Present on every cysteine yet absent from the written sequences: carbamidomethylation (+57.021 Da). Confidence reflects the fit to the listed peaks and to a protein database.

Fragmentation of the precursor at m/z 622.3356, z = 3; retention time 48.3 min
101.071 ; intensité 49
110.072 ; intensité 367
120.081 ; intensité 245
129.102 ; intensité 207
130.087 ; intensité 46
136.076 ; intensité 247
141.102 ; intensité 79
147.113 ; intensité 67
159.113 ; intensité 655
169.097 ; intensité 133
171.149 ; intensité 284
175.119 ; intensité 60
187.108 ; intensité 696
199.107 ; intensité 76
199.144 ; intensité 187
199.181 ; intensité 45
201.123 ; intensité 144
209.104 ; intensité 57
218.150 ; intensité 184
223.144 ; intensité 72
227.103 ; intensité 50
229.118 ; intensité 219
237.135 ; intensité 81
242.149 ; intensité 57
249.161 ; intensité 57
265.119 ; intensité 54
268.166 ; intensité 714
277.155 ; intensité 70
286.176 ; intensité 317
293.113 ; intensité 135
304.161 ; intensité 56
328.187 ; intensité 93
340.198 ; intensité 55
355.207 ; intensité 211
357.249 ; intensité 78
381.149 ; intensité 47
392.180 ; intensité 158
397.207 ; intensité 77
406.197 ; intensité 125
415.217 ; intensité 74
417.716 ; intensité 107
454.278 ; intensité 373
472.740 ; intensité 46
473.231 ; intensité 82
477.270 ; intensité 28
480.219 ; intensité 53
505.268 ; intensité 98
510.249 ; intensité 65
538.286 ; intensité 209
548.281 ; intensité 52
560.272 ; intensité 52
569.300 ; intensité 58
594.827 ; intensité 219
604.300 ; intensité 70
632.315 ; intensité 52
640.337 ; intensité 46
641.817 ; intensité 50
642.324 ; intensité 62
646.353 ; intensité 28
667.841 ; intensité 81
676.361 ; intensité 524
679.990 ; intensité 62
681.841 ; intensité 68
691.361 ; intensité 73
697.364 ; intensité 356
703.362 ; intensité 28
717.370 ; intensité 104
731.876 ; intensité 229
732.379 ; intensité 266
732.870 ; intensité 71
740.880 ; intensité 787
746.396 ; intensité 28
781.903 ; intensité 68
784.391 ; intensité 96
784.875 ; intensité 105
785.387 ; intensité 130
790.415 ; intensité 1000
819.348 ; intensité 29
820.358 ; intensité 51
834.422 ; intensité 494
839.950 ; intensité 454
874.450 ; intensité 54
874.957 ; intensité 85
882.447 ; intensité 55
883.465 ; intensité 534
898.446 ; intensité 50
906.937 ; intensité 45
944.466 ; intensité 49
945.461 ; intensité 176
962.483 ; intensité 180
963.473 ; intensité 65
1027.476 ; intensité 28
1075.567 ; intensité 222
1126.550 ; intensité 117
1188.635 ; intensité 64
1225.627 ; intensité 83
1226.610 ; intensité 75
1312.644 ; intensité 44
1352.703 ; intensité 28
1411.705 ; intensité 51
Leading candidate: VSVVEYLLQHGADVHAK
Probability correct: 99%
Runners-up: none
Modified residues: none | Formula: C84H133N23O25 | Calculated monoisotopic mass: 1863.9843 Da | Intensity explained: 81% | Cleavages seen: 16 of 16 | Species: Homo sapiens | Precursor neutral mass: 1863.985 Da
Identified fragments:
imm Q: 101.071
imm H: 110.072
y1-H2O: 129.102
y1-NH3: 130.087
imm Y: 136.076
y1: 147.113
a2: 159.113
b2-H2O: 169.097
int. VV-CO: 171.149
b2: 187.108
int. VV: 199.144
y2-NH3: 201.123
int. HA: 209.104
y2: 218.150
int. VE: 229.118
int. VH: 237.135
int. LQ: 242.149
int. YL-CO: 249.161
int. EY-CO: 265.119
b3-H2O: 268.166
int. YL: 277.155
b3: 286.176
int. EY: 293.113
int. VVE: 328.187
y3: 355.207
int. HGAD: 381.149
int. VEY: 392.180
int. EYL: 406.197
int. SVVE: 415.217
y8(2+): 417.716
y4: 454.278
y9-H2O(2+): 472.740
y9-NH3(2+): 473.231
int. VEYL: 505.268
y10(2+): 538.286
y5: 569.300
y11(2+): 594.827
y6: 640.337
y12-NH3(2+): 667.841
y12(2+): 676.361
y7: 697.364
y13-H2O(2+): 731.876
y13-H2O(2+) M+1: 732.379
y13(2+): 740.880
y14-NH3(2+): 781.903
y14(2+): 790.415
y8: 834.422
y15(2+): 839.950
y16-NH3(2+): 874.957
y16(2+): 883.465
y9-H2O: 944.466
y9-NH3: 945.461
y9: 962.483
y10: 1075.567

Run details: The sample under study is from Homo sapiens. Sample details: strain: HEK293T; medium: DMEM with 10% fetal calf serum and 2 mM glutamine; method: Q Exactive, HCD, label-free. Peptides were generated by digestion with trypsin. Fragmentation = HCD.